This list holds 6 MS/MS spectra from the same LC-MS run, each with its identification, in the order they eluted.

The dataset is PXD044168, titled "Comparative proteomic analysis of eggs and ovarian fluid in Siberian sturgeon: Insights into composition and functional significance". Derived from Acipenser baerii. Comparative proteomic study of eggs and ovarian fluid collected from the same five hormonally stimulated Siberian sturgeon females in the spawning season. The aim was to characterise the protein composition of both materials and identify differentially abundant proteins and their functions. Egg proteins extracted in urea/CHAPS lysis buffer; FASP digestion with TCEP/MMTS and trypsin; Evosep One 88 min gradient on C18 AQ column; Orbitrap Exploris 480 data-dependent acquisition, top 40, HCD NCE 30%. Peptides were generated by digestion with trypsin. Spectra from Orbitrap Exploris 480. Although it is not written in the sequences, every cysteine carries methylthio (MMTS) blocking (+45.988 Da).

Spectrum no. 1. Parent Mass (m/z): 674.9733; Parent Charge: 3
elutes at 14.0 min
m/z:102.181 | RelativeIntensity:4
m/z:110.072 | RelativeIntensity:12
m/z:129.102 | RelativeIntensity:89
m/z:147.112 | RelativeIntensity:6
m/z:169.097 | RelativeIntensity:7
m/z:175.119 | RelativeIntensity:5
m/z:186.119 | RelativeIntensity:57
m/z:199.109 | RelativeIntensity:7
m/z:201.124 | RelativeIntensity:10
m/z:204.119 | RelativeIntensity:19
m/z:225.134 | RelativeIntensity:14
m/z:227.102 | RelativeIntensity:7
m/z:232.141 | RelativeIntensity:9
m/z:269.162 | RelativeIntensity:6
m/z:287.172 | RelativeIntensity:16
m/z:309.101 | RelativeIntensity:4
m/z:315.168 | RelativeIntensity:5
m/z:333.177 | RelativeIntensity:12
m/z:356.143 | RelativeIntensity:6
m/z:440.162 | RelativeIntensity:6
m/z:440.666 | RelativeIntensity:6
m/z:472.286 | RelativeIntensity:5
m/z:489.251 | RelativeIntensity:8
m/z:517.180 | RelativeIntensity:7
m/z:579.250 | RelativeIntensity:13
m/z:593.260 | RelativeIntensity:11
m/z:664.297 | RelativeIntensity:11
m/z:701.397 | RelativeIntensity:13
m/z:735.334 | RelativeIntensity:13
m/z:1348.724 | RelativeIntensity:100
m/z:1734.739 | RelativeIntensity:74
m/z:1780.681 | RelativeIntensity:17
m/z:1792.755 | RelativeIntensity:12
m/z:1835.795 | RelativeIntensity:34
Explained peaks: 147.112 [y1], 333.177 [y3], 593.260 [y5], 664.297 [y6], 735.334 [y7], 1734.739 [y15], 1835.795 [y16], 287.172 [b3], 129.102 [y1-18], 315.168 [y3-18], 169.097 [b2-17], 269.162 [b3-18], 356.143 [internal PEE], 517.180 [internal EEEE]
Candidate: GKTPEEEEKEEAAMEEGK as its M+2 isotope, probability 0.90
Modifications: none; Precursor neutral mass: 2021.898 Da (M+2 peak)

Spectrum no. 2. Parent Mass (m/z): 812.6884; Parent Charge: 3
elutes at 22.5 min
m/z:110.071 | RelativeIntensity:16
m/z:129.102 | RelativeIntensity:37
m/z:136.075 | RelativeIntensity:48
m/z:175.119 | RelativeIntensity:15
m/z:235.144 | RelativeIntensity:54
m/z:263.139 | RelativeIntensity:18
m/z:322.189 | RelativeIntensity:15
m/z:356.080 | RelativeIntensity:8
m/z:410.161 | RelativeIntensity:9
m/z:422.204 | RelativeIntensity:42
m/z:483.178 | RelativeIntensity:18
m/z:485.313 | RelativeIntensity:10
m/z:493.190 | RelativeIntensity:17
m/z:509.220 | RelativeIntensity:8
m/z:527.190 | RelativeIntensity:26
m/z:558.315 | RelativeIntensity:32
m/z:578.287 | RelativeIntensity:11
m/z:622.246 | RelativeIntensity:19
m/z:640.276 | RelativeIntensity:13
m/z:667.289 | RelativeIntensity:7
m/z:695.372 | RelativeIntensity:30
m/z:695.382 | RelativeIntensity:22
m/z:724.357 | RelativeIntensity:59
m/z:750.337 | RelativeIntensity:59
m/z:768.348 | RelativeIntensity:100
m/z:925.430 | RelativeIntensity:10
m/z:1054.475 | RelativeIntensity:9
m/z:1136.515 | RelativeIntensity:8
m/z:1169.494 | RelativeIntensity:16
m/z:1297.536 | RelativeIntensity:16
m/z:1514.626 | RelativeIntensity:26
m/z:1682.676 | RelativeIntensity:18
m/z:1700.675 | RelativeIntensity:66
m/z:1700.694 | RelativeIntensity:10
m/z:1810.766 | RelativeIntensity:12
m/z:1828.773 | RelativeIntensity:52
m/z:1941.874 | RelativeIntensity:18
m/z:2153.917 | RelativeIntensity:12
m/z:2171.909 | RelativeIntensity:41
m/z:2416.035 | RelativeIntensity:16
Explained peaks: 175.119 [y1], 322.189 [y2], 558.315 [y4], 695.372 [y5], 925.430 [y7], 1054.475 [y8], 1169.494 [y9], 1514.626 [y12], 1700.675 [y14], 1828.773 [y15], 1941.874 [y16], 2171.909 [y18], 263.139 [b2], 493.190 [b4], 1136.515 [b10], 1682.676 [y14-18], 1810.766 [y15-18], 2153.917 [y18-18], 235.144 [a2], 110.071 [imm. H], 136.075 [imm. Y]
Candidate: YVDDLKGETDEDEDDHHVFR as its M+2 isotope, probability 0.99
Modifications: none; Precursor neutral mass: 2435.043 Da (M+2 peak)

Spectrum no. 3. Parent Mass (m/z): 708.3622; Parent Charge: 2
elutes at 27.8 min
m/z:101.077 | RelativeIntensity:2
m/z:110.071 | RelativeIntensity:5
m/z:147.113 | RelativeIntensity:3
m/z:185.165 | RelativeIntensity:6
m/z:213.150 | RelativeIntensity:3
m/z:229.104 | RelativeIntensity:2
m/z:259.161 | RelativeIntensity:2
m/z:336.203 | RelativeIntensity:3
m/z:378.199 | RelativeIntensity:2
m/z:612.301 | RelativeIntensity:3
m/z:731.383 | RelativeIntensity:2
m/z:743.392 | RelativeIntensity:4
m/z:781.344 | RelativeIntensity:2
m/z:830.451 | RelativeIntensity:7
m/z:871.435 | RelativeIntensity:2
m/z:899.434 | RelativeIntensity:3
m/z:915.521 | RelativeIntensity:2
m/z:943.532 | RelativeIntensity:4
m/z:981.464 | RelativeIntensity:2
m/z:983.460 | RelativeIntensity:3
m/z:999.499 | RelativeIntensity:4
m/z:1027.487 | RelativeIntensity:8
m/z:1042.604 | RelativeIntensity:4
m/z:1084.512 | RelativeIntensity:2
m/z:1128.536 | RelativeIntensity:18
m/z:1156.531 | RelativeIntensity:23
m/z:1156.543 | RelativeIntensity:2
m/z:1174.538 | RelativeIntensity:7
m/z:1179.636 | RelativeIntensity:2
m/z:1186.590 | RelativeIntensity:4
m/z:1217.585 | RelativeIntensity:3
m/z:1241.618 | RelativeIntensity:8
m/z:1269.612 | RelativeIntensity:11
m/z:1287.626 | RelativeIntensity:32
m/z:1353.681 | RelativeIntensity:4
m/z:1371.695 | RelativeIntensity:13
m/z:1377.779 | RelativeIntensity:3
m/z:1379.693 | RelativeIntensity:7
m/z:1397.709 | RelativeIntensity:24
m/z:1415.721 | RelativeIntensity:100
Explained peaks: 147.113 [y1], 781.344 [y6], 981.464 [y8], 1217.585 [y10], 336.203 [b3], 899.434 [b8], 1027.487 [b9], 1156.531 [b10], 1269.612 [b11], 871.435 [a8], 999.499 [a9], 1128.536 [a10], 1241.618 [a11], 1415.721 [parent], 110.071 [imm. H]
Candidate: VVHVTVPEQELK and a calcium ion in place of two protons (+37.947 Da), position not fixed by the fragments, probability 0.90
Precursor neutral mass: 1414.710 Da

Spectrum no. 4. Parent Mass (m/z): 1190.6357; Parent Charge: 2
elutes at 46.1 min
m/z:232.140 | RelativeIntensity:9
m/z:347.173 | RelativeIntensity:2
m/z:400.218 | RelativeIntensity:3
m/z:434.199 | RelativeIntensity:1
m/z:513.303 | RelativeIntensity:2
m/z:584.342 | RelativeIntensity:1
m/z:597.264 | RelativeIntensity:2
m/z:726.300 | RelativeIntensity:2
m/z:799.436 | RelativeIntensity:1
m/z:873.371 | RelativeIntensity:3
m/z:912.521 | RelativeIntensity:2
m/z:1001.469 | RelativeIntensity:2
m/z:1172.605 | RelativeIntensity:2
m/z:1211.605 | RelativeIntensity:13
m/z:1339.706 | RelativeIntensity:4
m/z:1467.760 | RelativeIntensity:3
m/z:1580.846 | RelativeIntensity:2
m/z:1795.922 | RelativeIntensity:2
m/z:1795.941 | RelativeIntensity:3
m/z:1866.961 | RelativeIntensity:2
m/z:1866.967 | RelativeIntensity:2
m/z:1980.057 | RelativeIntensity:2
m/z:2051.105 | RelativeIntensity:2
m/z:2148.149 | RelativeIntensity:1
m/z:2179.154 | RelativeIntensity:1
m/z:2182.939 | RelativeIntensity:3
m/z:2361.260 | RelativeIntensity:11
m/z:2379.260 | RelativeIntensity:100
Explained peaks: 232.140 [y2], 347.173 [y3], 434.199 [y4], 597.264 [y5], 726.300 [y6], 873.371 [y7], 1001.469 [y8], 1211.605 [y10], 1339.706 [y11], 1467.760 [y12], 1580.846 [y13], 1795.941 [y15], 1866.967 [y16], 1980.057 [y17], 2051.105 [y18], 2179.154 [y19], 400.218 [b4], 513.303 [b5], 584.342 [b6], 799.436 [b8], 912.521 [b9], 2148.149 [b19], 2379.260 [parent]
Candidate: LSQALASQLQKPIKFEYSN[Deamidated]GR as its M+1 isotope, probability 0.90
Modifications: deamidation on N19; Precursor neutral mass: 2379.257 Da (M+1 peak)

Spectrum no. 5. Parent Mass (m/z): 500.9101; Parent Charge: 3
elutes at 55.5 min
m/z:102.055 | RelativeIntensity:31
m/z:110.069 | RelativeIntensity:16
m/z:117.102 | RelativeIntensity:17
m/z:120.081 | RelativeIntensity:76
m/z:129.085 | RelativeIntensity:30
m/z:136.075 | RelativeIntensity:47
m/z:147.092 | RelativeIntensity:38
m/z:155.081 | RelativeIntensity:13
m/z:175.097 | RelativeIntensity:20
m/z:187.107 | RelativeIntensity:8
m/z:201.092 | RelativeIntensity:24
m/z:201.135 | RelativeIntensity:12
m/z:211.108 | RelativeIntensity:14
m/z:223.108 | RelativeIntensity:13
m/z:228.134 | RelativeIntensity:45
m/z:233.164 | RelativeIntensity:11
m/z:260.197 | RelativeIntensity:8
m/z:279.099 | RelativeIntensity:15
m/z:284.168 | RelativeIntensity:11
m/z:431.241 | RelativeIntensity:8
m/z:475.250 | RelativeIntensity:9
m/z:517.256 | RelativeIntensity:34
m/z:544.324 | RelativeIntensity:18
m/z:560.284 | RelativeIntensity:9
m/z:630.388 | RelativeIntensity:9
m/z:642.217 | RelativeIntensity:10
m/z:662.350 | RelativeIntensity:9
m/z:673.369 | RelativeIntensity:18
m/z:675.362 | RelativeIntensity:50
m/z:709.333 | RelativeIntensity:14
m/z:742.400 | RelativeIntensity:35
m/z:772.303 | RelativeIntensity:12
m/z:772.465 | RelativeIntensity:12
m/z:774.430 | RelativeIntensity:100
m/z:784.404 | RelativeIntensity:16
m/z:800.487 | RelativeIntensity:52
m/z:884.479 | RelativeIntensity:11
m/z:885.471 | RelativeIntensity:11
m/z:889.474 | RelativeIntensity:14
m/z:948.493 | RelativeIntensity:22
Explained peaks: 431.241 [y3], 560.284 [y4], 673.369 [y5], 948.493 [y7], 784.404 [y6-17], 102.055 [imm. E], 110.069 [imm. H], 120.081 [imm. F], 136.075 [imm. Y]
Candidate: SSYDVFQLEFHK as its M+1 isotope, probability 0.90
Modifications: none; Precursor neutral mass: 1499.708 Da (M+1 peak)

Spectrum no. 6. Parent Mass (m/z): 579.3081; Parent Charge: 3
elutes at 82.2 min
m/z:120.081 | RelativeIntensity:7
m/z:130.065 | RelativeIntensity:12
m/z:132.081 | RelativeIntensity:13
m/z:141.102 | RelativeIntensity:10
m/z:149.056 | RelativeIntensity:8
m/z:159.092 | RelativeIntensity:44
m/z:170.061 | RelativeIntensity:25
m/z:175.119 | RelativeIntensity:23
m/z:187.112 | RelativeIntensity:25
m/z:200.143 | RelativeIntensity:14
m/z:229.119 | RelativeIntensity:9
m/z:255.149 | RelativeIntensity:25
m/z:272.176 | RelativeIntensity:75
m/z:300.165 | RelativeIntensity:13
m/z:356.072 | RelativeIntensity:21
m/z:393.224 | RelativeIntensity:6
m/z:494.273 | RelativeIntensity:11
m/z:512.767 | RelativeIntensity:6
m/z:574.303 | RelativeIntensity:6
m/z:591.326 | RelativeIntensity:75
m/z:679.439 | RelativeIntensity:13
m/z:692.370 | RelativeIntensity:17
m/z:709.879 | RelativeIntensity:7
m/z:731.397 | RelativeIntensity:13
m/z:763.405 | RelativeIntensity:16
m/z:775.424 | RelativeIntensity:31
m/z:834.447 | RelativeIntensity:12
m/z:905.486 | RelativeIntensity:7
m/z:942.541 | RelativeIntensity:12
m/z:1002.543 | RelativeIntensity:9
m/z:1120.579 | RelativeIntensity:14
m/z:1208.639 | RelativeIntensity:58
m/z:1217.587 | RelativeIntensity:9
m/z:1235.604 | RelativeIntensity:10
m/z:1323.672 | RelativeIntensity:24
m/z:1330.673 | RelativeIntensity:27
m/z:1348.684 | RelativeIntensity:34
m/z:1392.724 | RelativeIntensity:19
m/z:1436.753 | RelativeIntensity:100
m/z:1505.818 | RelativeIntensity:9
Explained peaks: 175.119 [y1], 393.224 [y3], 494.273 [y4], 591.326 [y5], 692.370 [y6], 763.405 [y7], 834.447 [y8], 905.486 [y9], 1002.543 [y10], 1323.672 [y13], 1436.753 [y14], 775.424 [y15(2+)], 574.303 [y5-17], 709.879 [y14-18(2+)], 272.176 [a2], 120.081 [imm. F], 159.092 [imm. W]
Candidate: WILDALPAAATPTAFR, carrying a sodium ion in place of a proton (+21.982 Da) at an undetermined site, probability 0.90
Precursor neutral mass: 1734.902 Da